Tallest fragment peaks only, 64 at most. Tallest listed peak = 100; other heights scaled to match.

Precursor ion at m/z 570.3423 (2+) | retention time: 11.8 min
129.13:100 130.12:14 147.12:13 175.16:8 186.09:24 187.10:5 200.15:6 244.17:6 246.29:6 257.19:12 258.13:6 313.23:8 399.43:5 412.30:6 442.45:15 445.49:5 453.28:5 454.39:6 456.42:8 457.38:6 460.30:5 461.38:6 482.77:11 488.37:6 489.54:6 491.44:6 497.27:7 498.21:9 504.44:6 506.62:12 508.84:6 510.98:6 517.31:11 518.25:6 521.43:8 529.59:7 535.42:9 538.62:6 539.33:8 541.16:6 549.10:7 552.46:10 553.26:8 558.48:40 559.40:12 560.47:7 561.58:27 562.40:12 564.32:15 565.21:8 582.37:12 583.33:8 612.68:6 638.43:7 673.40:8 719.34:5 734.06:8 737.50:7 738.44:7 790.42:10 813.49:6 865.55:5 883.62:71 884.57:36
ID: AGKPIDPSKVK, almost certain
Mods: none
Chemical formula: C51H90N14O15
Theoretical neutral mass: 1138.6710 Da
Precursor error: -0.8 ppm
Explained intensity: 52%
Cleavages seen: 7 of 10
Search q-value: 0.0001
Peak annotations: 129.13: b2, 147.12: y1, 246.29: y2, 257.19: b3, 442.45: y8++, 461.38: y4, 506.62: y9++, 558.48: y5, 559.40: y5 isotope, 561.58: precursor-H2O++, 564.32: b6-H2O, 582.37: b6, 673.40: y6, 865.55: y8-H2O, 883.62: y8, 884.57: y8 isotope

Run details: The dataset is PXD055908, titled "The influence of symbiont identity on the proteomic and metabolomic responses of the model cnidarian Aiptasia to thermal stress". Sample from Exaiptasia diaphana. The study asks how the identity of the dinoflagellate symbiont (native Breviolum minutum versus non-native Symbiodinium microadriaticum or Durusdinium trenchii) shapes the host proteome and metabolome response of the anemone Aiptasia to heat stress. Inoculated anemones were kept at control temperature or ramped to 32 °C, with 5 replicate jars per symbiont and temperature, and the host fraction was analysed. Sample details: material: host tissue fraction (symbionts removed). Protein digestion was performed with trypsin. Mass spectrometer: Orbitrap Fusion Lumos. Fragmentation method: HCD. Low-resolution MS/MS; allow 0.5 m/z on fragment masses.